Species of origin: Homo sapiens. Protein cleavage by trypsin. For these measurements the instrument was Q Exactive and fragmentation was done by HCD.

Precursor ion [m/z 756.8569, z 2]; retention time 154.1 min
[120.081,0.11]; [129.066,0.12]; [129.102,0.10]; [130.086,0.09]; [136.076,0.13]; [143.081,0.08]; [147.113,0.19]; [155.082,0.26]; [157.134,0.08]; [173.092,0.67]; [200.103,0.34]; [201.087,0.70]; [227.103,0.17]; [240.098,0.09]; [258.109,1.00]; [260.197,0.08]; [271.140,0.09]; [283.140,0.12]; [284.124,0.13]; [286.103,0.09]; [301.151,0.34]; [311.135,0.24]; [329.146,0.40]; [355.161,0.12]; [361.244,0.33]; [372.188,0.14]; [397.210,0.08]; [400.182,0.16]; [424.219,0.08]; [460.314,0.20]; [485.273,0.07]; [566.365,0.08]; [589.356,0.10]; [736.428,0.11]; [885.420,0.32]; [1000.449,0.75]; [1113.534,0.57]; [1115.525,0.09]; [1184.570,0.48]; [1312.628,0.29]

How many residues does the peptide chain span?
Residues: 14.

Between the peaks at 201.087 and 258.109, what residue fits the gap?
That is a gap of 57.022, so it matches glycine (G) (residue mass 57.021).

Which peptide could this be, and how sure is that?
AEGAALDC[Methylthio]FEVTLK
Confidence in the match: confident, 99%

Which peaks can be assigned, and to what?
120.081 (Imm-F); 129.066 (GA internal); 129.102 (y1-H2O); 130.086 (y1-NH3); 143.081 (AA internal); 147.113 (y1); 173.092 (a2); 200.103 (GAA internal); 201.087 (b2); 240.098 (b3-H2O); 258.109 (b3); 260.197 (y2); 301.151 (a4); 311.135 (b4-H2O); 329.146 (b4); 361.244 (y3); 372.188 (a5); 400.182 (b5); 460.314 (y4); 589.356 (y5); 736.428 (y6); 885.420 (y7); 1000.449 (y8); 1113.534 (y9); 1184.570 (y10); 1312.628 (y12)